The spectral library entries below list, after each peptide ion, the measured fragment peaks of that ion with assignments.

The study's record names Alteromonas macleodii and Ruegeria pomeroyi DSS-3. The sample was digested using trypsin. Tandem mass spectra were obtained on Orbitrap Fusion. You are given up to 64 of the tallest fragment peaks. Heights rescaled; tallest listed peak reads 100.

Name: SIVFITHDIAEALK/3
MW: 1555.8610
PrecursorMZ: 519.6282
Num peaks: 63
157.134 1 int. IA-28
167.056 3
171.113 1
173.128 100 a2
175.119 3
183.149 2
185.130 1 int. IA
185.165 1
201.086 3 int. AE
201.123 27 b2
215.140 3 int. IT
219.149 17 int. VF-28
233.165 8 int. FI-28
239.114 5 int. TH
247.144 18 int. VF
253.093 3 int. HD
260.197 5 y2
261.160 3 int. FI
272.125 1 int. AEA
275.127 3
294.181 3
299.061 10
300.192 3 b3
301.059 1
331.234 6 y3
335.674 1
344.976 1
354.140 4 int. THD
360.227 3 int. IVF
362.209 1 int. FIT
385.210 3 int. IAEA
448.745 14 y8^2
461.278 1 int. VFIT
467.227 4 int. ITHD
490.263 1 y9-18^2
496.831 1
499.268 11 y9^2
500.240 1
531.315 5 y5
555.811 7 y10^2
566.255 1
588.337 1
611.300 2
629.344 10 y11^2
637.297 2
644.397 4 y6
659.373 4
667.306 1
678.878 9 y12^2
713.359 3
738.338 5
750.377 3
759.425 12 y7
780.395 1
840.448 2
851.428 5
896.483 8 y8
939.515 3
997.526 13 y9
1026.524 3
1097.561 5
1110.623 3 y10
1111.615 3
P(correct): 99%

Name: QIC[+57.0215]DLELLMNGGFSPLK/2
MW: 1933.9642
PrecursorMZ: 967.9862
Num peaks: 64
169.133 18
171.113 10
175.119 23
183.149 31 int. PL-28
186.087 18
196.144 31
197.129 48
211.144 20 int. PL
214.155 100 a2
215.138 9 int. LE-28
224.139 18 b2-18
225.124 21 b2-17
227.102 19
242.150 44 b2
243.134 18 int. LE
247.074 8
276.065 78 int. C[+57.0215]D
288.202 17
340.187 19
357.251 78 y3
358.161 8 int. DLE
360.158 10
384.169 17 b3-18
385.155 27 b3-17
389.147 30 int. IC[+57.0215]D
409.171 28
444.281 47 y4
499.196 35 b4-18
500.182 97 b4-17
501.178 30
517.207 8 b4
518.192 27 int. C[+57.0215]DLE
585.275 10
613.264 34 b5-17
631.280 20
700.361 9
705.393 36 y7
741.321 20 b6-18
742.314 24 b6-17
759.335 18 b6
819.436 59 y8
854.397 10 b7-18
936.478 31
950.475 87 y9
958.981 31 prec-18^2
997.481 8
1063.557 82 y10
1065.547 15
1090.554 18
1176.643 47 y11
1219.578 10
1237.627 9
1238.640 10
1305.679 48 y12
1307.681 22
1338.666 21
1418.775 24 y13
1419.757 8
1451.775 8
1533.799 19 y14
1534.803 22 y14+i
1677.824 10
1678.891 14
1693.821 38 y15
P(correct): 99%

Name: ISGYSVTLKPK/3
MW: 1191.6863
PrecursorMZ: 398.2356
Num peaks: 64
157.133 7
159.091 12
159.112 20
170.060 15
173.092 41
173.128 41 a2
175.119 52
183.076 7
183.112 12 b2-18
183.149 39
187.071 7
187.107 20
187.144 14
193.097 57
201.087 7
201.123 40 b2
210.110 20
211.144 16
215.139 16
221.092 16
223.108 12
226.154 30 y2-18
230.113 7
233.091 20
242.186 35
243.133 19
244.165 100 y2
246.181 16
251.101 25
258.108 20
260.196 19
267.109 14
270.144 22 int. SVT-18
282.180 7
286.631 10
287.134 14
288.155 30 int. SVT
290.115 25 int. SGY-18
296.196 13
308.125 36 int. SGY
314.135 7
319.195 12
342.202 11
343.232 12 y6^2
345.247 7
372.259 37 y3
377.145 23
383.231 25
386.672 11
395.156 16 int. SGYS
401.240 10 int. SVTL
451.226 26
485.342 25 y4
515.354 13
543.290 13
576.290 11
586.390 83 y5
621.334 74
630.381 18
685.459 33 y6
692.364 20
742.385 16
772.345 8
772.487 63 y7
P(correct): 99%

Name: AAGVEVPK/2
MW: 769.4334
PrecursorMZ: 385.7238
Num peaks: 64
155.081 5
157.097 19
157.133 2
158.091 4
159.076 2
169.097 8
169.134 3
175.119 15
183.113 6
197.129 3
200.103 8 b3
201.123 7
207.113 2
225.098 2
226.121 3
226.155 15 y2-18
228.134 4 int. AGV
229.118 7
238.118 3
244.165 100 y2
252.080 2
254.149 3
256.130 4
257.161 3
269.106 13
271.176 4
274.187 15
286.139 36 int. GVE
286.175 2 y5^2
306.119 4
324.130 4
338.128 5
339.166 2
343.234 15 y3
355.091 2
355.197 3
356.138 6
357.176 6 int. AGVE
357.215 3
361.930 2
367.161 2
383.193 2
400.256 11
403.230 13
408.224 2
409.166 10
421.184 2
426.233 4
427.177 11
428.252 2
440.260 2
454.267 5 y4-18
456.246 3
472.277 13 y4
502.298 11
513.341 3
516.312 2
541.254 2
571.345 5 y5
600.371 14
613.331 9
628.366 43 y6
671.407 16
699.404 11 y7
P(correct): 99%